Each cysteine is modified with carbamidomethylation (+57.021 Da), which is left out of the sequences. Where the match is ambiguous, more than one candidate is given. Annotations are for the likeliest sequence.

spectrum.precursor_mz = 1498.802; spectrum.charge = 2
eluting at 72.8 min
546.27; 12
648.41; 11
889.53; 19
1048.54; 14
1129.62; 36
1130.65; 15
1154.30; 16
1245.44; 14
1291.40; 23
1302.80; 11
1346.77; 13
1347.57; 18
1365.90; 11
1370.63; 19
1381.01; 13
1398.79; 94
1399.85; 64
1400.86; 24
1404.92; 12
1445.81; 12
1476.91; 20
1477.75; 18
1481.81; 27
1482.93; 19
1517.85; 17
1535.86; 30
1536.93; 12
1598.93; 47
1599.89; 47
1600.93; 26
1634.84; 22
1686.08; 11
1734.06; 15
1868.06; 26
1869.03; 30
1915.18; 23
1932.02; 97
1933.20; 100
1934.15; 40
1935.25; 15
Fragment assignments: y10 = 1129.62, y13 = 1398.79, y14 = 1535.86, y15 = 1634.84, y16 = 1734.06, y18 = 1932.02, y23^2+ = 1291.40, y25^2+ = 1404.92, b14 = 1598.93, b17 = 1868.06, y14-H2O = 1517.85, y18-NH3 = 1915.18, b9-NH3 = 1048.54, y5 or b5-NH3 = 546.27, y10 13C = 1130.65, y13 13C = 1399.85, y14 13C = 1536.93, b14 13C = 1599.89, b17 13C = 1869.03, y18 13C = 1933.20
Leading candidate: TSVQFQNFLPTVVHPGDLQTQLAVQTK
Estimated probability: 0.90
Next best: none found
Calculated mass: 2995.5767 Da
Explained intensity: 67%
Bond coverage: 8 of 26
Source protein: AP-2 complex subunit alpha-1 (Ap2a1, P17426)
Protein's organism: Mus musculus
Neutral mass: 2995.589 Da
Order taken from the database: T1-S2, V3-Q4, F5-L9, P10-T11, P15-D17, L18-K27

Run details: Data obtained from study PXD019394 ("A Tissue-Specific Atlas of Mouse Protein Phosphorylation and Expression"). Sample from Mus musculus. Recorded for this sample: run type: fraction series; material: brain; extract: whole proteome, in-gel tryptic digest; fraction: 5. Protein cleavage by trypsin. How were the spectra acquired? On LTQ Orbitrap, using CID. Fragment m/z values are accurate only to about 0.5.